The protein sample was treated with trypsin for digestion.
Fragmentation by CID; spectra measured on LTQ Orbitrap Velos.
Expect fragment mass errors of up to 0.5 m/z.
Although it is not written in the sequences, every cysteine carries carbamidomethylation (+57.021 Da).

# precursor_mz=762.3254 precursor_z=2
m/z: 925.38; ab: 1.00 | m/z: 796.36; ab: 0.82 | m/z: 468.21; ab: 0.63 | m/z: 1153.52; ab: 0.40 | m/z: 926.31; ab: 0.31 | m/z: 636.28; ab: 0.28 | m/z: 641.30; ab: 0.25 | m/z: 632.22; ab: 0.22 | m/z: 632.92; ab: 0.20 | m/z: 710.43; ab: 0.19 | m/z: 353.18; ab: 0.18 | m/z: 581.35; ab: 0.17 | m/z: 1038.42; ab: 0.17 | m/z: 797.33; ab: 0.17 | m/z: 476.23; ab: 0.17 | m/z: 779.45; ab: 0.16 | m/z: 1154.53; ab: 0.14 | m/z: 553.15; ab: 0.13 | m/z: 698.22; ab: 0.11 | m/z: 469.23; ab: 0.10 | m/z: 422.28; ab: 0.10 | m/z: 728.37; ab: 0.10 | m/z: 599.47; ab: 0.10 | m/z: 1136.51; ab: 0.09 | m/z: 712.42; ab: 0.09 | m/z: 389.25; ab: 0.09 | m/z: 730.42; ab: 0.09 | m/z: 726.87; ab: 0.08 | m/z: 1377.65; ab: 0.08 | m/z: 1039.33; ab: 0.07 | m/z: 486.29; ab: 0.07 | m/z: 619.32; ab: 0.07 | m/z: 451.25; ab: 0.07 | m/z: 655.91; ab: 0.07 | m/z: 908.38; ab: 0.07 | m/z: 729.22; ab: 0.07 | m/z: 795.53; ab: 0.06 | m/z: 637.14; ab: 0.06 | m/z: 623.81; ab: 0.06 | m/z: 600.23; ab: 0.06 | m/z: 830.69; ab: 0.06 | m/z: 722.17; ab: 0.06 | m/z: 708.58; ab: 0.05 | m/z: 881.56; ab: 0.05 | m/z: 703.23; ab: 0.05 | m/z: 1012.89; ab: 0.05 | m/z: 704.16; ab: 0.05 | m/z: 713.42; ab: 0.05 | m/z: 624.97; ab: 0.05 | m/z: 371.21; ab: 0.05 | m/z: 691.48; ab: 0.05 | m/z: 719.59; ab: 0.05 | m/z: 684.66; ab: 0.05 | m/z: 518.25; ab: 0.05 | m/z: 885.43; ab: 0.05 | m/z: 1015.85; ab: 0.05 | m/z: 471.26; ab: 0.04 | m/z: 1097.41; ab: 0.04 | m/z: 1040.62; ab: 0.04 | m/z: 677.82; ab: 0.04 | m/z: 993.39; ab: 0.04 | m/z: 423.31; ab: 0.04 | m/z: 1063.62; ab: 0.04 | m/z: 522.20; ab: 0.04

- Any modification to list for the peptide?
  No reportable modification.

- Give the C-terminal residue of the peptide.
  K (lysine).

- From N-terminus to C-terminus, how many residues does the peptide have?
  The peptide is 12 residues long.

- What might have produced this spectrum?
  * ELQDLECCSNQK 99%

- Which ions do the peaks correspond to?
  - 925.38: y7
- 796.36: y6
- 468.21: b4-H2O
- 1153.52: y9
- 926.31: y7 13C
- 636.28: y5
- 641.30: y10 2+
- 710.43: b6-H2O
- 353.18: b3-H2O
- 581.35: b5-H2O
- 1038.42: y8
- 797.33: y6 13C
- 476.23: y4
- 1154.53: y9 13C
- 728.37: b6
- 599.47: b5
- 1136.51: y9-NH3
- 389.25: y3
- 1039.33: y8 13C
- 486.29: b4
- 619.32: y5-NH3
- 908.38: y7-NH3
- 637.14: y5 13C

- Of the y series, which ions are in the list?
  y3, y4, y5, y6, y7, y8, y9 and y10.

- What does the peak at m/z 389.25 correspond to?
  m/z 389.25 is labelled y3, which refers to the last 3 residues (NQK), charge 1+.

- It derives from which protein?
  Cilia- and flagella-associated protein 57 (A0A480RX35), residues 776 to 787 (other genes whose proteins hold it: 12).